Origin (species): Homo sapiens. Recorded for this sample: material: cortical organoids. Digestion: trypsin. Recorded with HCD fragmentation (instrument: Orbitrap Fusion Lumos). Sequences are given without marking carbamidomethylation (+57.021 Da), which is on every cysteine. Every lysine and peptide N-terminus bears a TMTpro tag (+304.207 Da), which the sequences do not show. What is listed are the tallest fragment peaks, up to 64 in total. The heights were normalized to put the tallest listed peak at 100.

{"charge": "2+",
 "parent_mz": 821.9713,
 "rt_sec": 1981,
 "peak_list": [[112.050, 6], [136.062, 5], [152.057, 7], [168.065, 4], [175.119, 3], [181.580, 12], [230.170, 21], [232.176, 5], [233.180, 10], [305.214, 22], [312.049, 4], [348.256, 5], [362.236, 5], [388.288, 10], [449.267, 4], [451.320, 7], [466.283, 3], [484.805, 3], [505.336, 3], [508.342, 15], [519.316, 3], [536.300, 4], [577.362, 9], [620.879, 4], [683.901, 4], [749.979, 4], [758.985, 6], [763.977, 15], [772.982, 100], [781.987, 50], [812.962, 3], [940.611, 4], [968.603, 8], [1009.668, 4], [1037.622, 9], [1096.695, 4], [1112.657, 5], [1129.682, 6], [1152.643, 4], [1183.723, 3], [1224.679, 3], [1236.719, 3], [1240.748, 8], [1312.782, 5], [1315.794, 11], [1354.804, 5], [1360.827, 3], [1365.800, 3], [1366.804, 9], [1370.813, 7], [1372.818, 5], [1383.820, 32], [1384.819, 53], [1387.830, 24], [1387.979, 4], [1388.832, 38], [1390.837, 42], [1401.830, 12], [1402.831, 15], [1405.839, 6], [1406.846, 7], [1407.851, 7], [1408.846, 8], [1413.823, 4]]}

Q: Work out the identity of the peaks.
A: y1 +K = 451.32, y2 +G = 508.34, b1 +G = 362.24, b2 +S = 449.27, b3 +S = 536.30, b4 +K = 968.60, b4^2 = 484.81, y3-98 = 577.36, y4-98 = 1009.67, y4-98^2 = 505.34, y5-98 = 1096.70, y6-98 = 1183.72, b5-98 = 1037.62, b5-98^2 = 519.32, a4 = 940.61, p-98^2 = 772.98, p-18^2 = 812.96, whole tag = 305.21

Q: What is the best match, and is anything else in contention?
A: GSSKS[Phospho]GK [confident]

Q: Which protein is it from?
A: Heterogeneous nuclear ribonucleoprotein C-like 1 (HNRNPCL1, O60812), residues 168 to 174; the same sequence is also encoded elsewhere (other genes: 3).

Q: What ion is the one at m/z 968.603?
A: The m/z 968.603 peak is b4, meaning the first 4 residues (GSSK), charge 1+.

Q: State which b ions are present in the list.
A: b1, b2, b3 and b4.

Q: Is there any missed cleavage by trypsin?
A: The missed-cleavage count is 1, with no cut after K4.